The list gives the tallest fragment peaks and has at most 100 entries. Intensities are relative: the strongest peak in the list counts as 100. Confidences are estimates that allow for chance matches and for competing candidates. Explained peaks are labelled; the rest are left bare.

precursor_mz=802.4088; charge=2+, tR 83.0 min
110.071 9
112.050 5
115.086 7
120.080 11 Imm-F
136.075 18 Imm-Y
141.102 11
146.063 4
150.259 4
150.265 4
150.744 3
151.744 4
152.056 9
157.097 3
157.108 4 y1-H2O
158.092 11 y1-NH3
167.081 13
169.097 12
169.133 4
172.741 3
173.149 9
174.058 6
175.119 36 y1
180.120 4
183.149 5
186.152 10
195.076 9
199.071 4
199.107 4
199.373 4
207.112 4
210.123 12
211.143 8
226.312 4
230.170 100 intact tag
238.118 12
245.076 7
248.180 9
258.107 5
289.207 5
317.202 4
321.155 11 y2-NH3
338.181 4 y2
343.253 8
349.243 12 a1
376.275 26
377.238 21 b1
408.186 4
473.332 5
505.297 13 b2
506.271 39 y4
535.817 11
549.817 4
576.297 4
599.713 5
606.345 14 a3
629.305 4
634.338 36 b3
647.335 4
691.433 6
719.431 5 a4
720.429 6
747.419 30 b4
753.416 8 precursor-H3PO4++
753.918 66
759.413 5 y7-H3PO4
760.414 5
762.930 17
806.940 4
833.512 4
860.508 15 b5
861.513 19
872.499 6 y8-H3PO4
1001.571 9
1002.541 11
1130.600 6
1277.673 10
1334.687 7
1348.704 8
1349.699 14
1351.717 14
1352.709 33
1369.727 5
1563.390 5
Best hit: [TMT6plex]-FQELLAS[Phospho]PAYR - 0.99
Modifications: a TMT 6/10/11-plex tag on the N-terminus and phosphorylation on S7 | Molecular formula: C68[13C]4H112N16[15N]O22P | Precursor error: +1.3 ppm | Intensity explained: 42% | Protein: Ribosome biogenesis protein SLX9 homolog (SLX9, Q9NSI2) | Protein positions: 197-207 | Measured neutral mass: 1602.803 Da

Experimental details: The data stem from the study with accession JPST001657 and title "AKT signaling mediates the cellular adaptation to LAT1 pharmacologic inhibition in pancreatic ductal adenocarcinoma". Biological source: Homo sapiens. Protease for the digest: trypsin. Data were collected on Q Exactive.